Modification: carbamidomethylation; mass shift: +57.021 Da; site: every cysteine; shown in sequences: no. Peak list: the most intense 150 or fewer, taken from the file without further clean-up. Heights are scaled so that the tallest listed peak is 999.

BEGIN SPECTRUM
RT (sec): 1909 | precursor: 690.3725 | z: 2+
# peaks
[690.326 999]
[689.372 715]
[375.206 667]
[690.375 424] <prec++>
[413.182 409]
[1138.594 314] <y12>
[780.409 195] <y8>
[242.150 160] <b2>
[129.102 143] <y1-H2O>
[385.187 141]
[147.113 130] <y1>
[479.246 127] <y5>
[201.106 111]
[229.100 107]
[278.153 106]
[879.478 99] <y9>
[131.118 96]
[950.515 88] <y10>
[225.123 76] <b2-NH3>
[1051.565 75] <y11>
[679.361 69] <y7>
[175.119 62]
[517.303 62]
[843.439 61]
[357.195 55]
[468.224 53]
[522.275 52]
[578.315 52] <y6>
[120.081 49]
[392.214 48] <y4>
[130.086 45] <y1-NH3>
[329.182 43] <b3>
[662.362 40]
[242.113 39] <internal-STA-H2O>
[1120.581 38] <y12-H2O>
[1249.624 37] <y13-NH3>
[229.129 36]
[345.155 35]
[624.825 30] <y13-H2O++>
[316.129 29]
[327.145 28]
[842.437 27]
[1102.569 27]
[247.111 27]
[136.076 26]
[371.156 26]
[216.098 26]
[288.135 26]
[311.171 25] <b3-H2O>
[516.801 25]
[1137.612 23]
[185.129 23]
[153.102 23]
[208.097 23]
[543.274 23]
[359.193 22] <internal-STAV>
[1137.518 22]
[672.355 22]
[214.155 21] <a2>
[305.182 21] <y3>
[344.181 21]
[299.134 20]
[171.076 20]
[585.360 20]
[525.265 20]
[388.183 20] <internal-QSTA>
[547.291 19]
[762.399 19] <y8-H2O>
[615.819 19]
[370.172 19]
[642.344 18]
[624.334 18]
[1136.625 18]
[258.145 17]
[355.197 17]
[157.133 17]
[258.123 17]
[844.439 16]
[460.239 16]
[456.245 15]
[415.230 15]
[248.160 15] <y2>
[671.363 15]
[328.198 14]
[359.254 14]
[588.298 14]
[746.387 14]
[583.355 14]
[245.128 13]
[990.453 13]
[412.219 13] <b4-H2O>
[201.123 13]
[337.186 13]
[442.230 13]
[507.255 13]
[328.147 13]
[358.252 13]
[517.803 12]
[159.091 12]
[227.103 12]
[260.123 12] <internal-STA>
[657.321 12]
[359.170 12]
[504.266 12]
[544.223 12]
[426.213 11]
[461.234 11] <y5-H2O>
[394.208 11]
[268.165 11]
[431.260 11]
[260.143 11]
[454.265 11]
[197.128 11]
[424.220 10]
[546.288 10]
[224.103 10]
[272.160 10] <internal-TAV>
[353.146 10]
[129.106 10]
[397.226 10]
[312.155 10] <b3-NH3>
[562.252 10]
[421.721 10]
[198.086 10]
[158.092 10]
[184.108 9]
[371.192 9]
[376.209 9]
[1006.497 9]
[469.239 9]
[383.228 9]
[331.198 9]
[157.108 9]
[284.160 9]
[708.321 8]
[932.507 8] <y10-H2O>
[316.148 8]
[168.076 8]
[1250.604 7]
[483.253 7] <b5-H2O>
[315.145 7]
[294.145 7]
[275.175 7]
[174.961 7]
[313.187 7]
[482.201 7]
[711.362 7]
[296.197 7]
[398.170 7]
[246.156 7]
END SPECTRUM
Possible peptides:
1) IQSTAVTTVSSGTK (prob. 0.99)
Precursor mass error: +0.1 ppm
Intensity explained: 32%
Taxon: Homo sapiens

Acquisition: Sample species: Homo sapiens. The sample: clinical group: histologically normal; time: adult; material: B cells; extract: basic reversed-phase peptide fractionation; method: basic reversed-phase fractionation, LTQ Orbitrap Elite; fraction: 01. The fragmentation method was HCD.